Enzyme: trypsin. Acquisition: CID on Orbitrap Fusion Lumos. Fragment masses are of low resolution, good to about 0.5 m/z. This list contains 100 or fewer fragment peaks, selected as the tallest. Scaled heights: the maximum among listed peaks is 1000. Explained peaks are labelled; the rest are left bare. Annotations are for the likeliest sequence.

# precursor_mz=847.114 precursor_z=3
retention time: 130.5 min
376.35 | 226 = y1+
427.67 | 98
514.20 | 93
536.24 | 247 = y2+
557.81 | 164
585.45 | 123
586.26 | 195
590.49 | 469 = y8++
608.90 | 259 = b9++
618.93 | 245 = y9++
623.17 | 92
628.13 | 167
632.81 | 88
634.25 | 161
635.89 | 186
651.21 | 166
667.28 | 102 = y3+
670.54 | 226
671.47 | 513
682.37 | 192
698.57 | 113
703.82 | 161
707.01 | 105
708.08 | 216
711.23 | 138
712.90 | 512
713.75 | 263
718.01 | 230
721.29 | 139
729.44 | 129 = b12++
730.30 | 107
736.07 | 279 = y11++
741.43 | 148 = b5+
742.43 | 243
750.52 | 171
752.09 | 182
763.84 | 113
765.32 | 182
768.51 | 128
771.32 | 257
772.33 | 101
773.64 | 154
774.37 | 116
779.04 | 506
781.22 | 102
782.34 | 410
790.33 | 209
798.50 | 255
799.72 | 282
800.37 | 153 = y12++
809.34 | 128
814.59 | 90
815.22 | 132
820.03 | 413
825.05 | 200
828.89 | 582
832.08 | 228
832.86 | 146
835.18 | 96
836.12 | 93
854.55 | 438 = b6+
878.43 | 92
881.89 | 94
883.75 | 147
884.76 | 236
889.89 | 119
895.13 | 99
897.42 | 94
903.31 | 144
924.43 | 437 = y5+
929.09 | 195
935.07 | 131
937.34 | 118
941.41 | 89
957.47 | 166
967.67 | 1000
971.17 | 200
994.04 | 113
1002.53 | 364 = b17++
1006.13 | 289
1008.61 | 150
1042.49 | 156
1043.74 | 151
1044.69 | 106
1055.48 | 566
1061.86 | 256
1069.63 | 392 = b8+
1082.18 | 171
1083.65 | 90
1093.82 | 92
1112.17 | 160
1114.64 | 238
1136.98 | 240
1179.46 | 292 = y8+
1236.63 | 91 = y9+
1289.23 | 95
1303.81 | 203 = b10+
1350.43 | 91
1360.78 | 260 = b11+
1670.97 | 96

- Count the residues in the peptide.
  Peptide length = 19 residues.

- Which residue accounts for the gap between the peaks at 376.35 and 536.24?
  Delta = 159.89; match: cysteine (C) with carbamidomethylation (residue mass 160.03).

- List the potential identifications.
  [TMT6plex]-LGDLLISQFSGPSAEQMC[Carbamidomethyl]K[TMT6plex] 0.99

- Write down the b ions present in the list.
  b5, b6, b8, b9, b10, b11, b12 and b17.

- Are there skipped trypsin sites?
  No, none.